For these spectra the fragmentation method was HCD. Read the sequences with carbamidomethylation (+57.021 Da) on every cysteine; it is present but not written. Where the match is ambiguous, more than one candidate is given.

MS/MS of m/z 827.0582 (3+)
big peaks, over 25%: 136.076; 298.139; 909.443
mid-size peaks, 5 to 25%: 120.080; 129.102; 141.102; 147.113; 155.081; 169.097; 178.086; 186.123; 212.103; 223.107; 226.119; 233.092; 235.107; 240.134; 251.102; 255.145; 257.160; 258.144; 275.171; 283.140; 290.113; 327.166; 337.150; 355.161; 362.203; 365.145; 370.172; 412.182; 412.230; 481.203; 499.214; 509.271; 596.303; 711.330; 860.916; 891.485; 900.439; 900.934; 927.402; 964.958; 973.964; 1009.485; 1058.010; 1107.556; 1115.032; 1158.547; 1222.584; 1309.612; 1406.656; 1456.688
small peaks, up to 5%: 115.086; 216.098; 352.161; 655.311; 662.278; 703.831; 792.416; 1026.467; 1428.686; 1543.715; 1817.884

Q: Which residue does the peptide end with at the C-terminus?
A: K (lysine).

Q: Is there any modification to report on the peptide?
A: No, nothing to report.

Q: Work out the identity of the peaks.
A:
- imm. F, 120.080
- y1-H2O, 129.102
- imm. Y, 136.076
- PA-CO internal, 141.102
- y1, 147.113
- GP internal, 155.081
- PA internal, 169.097
- GGP internal, 212.103
- SQ internal, 216.098
- a2, 223.107
- GPA internal, 226.119
- b2-H2O, 233.092
- SF internal, 235.107
- b2, 251.102
- y2-H2O, 257.160
- y2-NH3, 258.144
- y2, 275.171
- GGPA internal, 283.140
- b3-H2O, 290.113
- PAE internal, 298.139
- a4, 337.150
- GPAE internal, 355.161
- y3, 362.203
- b4, 365.145
- PASR internal, 412.230
- y4, 509.271
- y5, 596.303
- y11^2, 655.311
- b7, 662.278
- y12^2, 703.831
- y6, 711.330
- y15^2, 860.916
- y16-H2O^2, 900.439
- y16-NH3^2, 900.934
- y16^2, 909.443
- y8, 927.402
- y17-H2O^2, 964.958
- y17^2, 973.964
- y18^2, 1009.485
- y9, 1026.467
- y19^2, 1058.010
- y21^2, 1115.032
- y22^2, 1158.547
- y11, 1309.612
- y12, 1406.656
- y16, 1817.884

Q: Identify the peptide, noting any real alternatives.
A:
  YSGGPAEPASRPPWVTDDSFSQK - firm

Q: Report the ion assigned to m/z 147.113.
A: For m/z 147.113, the assignment is y1: the last residue (K), charge 1+.